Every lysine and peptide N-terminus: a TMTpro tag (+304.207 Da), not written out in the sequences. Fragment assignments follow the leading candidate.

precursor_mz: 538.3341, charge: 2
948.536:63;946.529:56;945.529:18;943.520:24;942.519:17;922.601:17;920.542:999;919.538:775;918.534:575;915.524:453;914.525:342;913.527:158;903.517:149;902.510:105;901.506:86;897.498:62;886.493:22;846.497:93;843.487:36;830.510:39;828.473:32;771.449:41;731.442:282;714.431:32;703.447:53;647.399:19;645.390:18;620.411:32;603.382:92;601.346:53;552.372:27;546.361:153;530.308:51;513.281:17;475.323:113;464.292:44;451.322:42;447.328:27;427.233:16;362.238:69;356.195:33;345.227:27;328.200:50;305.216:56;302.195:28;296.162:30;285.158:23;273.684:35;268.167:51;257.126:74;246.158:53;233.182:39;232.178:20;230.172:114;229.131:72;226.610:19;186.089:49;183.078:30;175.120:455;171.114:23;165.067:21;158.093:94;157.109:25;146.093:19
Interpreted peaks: 175.120 is y_1, 246.158 is y_2, 345.227 is y_3, 530.308 is y_5, 601.346 is y_6, 714.431 is y_7, 362.238 is b_1, 475.323 is b_2, 546.361 is b_3, 603.382 is b_4, 731.442 is b_5, 830.510 is b_6, 157.109 is y_1-H2O, 158.093 is y_1-NH3, 229.131 is y_2-NH3, 328.200 is y_3-NH3, 513.281 is y_5-NH3, 447.328 is a_2, 703.447 is a_5, 257.126 is internal AGQ, 285.158 is internal GQV, 356.195 is internal AGQV, 305.216 is cleaved tag
Candidate: GIAGQVAR
Reliability: 99%
Chemical formula: C40[13C]7H83N13[15N]2O13; Theoretical neutral mass: 1074.6470 Da; Explained intensity: 29%; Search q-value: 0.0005

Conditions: Organism(s): Mus musculus. Experimental condition: run type: fraction series; material: cerebellum; fraction: 64. The protease here was trypsin. Spectra were acquired by HCD fragmentation; the instrument was Orbitrap Exploris 480.